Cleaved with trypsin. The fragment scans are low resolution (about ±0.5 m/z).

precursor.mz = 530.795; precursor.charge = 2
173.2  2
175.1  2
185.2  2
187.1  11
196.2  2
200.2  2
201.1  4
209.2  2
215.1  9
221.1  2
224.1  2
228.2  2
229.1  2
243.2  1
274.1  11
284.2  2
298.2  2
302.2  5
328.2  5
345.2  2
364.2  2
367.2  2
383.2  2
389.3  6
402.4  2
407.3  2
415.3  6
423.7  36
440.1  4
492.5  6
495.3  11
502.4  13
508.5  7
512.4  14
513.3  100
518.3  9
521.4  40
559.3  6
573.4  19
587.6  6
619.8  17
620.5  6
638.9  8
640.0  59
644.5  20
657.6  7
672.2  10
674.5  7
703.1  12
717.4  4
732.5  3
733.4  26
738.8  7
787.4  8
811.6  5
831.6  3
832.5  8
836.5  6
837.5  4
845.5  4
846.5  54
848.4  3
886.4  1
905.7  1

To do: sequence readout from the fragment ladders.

With a charge of 2+, the precursor at m/z 530.795 amounts to 1059.575 Da as a neutral molecule.

The y ions, taken from the C-terminus, build up from water plus a proton (19.018):
y1 175.1: +156.1 = R
y2 274.1: +99.0 = V
y3 389.3: +115.2 = D
y4 502.4: +113.1 = L/I
y5 573.4: +71.0 = A
y6 733.4: +160.0 = C(+57.02)
y7 846.5: +113.1 = L/I
Step from the final y ion to the whole peptide (MH+): 214.1 = a gap that may be D + V, or L/I + T (this step gives no order)

b series from the N-terminal end, starting value H+ (1.007):
b2 215.1: +214.1 = a gap that may be D + V, or L/I + T (this step gives no order)
b3 328.2: +113.1 = L/I
b5 559.3: +231.1 = a gap that may be A + C(+57.02) (this step gives no order)
b6 672.2: +112.9 = L/I
b7 787.4: +115.2 = D
b8 886.4: +99.0 = V
The gap from the last b ion to the whole peptide (MH+, less water) is 156.2, which corresponds to R

Together the steps give (214.1 Da)LC(cam)ALDVR, with each open stretch written as its mass. L = Leu or Ile.

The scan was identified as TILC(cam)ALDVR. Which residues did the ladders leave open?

214.1 Da is TI, whose residues add up to 214.132.
Calculated mass 1059.575 Da; observed 1059.575 Da.

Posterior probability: 99%
Annotation: y1 (175.1), a2 (187.1), b2 (215.1), y2 (274.1), b3 (328.2), y3 (389.3), y7(2+) (423.7), y4 (502.4), prec-H2O(2+) (521.4), b5 (559.3), y5 (573.4), b6 (672.2), y6 (733.4), b7 (787.4), y7 (846.5), b8 (886.4)